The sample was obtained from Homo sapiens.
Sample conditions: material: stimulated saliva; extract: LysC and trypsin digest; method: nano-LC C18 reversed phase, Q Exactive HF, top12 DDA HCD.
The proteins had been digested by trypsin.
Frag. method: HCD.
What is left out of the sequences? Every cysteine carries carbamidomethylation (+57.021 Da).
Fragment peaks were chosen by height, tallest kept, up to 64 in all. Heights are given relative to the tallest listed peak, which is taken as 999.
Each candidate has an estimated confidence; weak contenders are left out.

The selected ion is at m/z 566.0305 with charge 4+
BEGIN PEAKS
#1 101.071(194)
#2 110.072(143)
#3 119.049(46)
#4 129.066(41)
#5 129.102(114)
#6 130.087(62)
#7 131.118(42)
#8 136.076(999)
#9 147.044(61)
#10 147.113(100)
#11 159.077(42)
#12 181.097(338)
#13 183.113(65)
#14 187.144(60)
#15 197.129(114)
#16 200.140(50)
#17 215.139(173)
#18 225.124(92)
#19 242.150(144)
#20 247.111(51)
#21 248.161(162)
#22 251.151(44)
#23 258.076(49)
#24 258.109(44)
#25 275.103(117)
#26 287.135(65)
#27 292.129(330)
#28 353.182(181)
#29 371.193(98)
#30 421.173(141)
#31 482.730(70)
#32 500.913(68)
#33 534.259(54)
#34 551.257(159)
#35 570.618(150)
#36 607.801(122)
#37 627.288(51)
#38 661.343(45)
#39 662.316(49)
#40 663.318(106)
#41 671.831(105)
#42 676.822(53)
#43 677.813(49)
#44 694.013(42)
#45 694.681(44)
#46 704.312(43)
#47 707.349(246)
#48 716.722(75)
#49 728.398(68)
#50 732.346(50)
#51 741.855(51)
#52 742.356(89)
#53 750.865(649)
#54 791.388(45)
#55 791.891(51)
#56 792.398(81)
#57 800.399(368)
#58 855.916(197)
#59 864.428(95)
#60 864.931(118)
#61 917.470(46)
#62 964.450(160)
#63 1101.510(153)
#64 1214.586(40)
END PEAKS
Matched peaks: y1 +K = 147.113 | y2 +T = 248.161 | y6 = 792.398 | y8 +GD = 964.450 | y8++ = 482.730 | y9 +H = 1101.510 | y9++ = 551.257 | y10 +L = 1214.586 | y10++ = 607.801 | y11++ +Q = 671.831 | y12++ +A = 707.349 | y13++ +S = 750.865 | y13+++ = 500.913 | y14++ +V = 800.399 | y15++ +Q = 864.428 | b2 +YQ = 292.129 | b3 +E = 421.173 | b4 +L = 534.259 | b5 +Q = 662.316 | y1-H2O = 129.102 | y1-NH3 = 130.087 | y11-NH3++ = 663.318 | y13-H2O++ = 741.855 | y13-NH3++ = 742.356 | y14-H2O++ = 791.388 | y14-NH3++ = 791.891 | y15-NH3++ = 855.916 | b2-NH3 = 275.103 | SA internal = 159.077 | LQ internal = 242.150 | LH internal = 251.151 | QE internal = 258.109 | SAQ internal = 287.135 | QEL-H2O internal = 353.182 | QEL internal = 371.193 | imm. Q = 101.071 | imm. H = 110.072 | imm. Y = 136.076 | y15++ isotope = 864.931
Leading candidate: YQELQVSAQLHGDRMQETK (near certain, 99%)
Elemental formula: C95H153N29O33S
Theoretical neutral mass: 2260.0906 Da
Error: +1.0 ppm
Explained intensity: 76%
Protein: Keratin, type II cytoskeletal 78 (KRT78, Q8N1N4)
Protein's organism: Homo sapiens
Precursor neutral mass: 2260.093 Da
Order not shown by the fragments: Y1-Q2, G12-D13, R14-E17